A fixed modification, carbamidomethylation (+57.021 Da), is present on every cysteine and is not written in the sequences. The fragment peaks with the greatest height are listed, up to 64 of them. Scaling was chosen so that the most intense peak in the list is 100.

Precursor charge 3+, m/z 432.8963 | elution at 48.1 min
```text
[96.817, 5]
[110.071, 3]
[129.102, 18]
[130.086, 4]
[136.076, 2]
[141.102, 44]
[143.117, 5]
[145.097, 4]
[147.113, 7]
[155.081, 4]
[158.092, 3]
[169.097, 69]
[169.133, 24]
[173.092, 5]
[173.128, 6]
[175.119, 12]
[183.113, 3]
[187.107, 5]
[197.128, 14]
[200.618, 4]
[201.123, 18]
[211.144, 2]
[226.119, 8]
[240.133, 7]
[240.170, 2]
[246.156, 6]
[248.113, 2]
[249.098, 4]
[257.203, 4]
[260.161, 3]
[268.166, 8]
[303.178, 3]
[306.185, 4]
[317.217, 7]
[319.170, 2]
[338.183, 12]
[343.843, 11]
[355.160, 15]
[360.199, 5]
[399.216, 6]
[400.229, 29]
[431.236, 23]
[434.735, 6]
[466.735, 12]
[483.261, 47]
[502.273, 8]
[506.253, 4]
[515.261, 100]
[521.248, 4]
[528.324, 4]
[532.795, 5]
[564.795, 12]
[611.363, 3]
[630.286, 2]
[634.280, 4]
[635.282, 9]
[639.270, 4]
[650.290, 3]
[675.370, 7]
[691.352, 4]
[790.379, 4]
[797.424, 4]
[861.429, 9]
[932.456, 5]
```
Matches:
#1 APVPAADM(+15.99)KPGAR 0.99
Theoretical neutral mass: 1295.6656 Da; Mass error: +1.1 ppm; Matched intensity: 73%
Annotation: {"141.102": "a2", "155.081": "int. PG", "158.092": "y1-NH3", "169.097": "b2", "169.133": "int. PV-CO", "175.119": "y1", "197.128": "int. PV", "200.618": "y4^2+", "226.119": "int. PGA", "240.133": "int. PAA", "240.170": "a3", "246.156": "y2", "268.166": "b3", "303.178": "y3", "306.185": "y6-CH4SO^2+", "338.183": "y6^2+", "343.843": "y10^3+", "355.160": "int. PAAD", "400.229": "y4", "434.735": "y9-CH4SO^2+", "466.735": "y9^2+", "483.261": "y10-CH4SO^2+", "506.253": "y10-H2O^2+", "515.261": "y10^2+", "528.324": "y5", "532.795": "y11-CH4SO^2+", "564.795": "y11^2+", "611.363": "y6-CH4SO", "790.379": "y7", "797.424": "y8-CH4SO", "861.429": "y8", "932.456": "y9"}

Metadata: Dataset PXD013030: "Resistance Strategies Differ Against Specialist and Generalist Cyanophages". Conditions of this sample: organism: Synechococcus; treatment: cyanophage infection. The peptides result from digestion with trypsin. The instrument was Q Exactive, and the fragmentation method was HCD.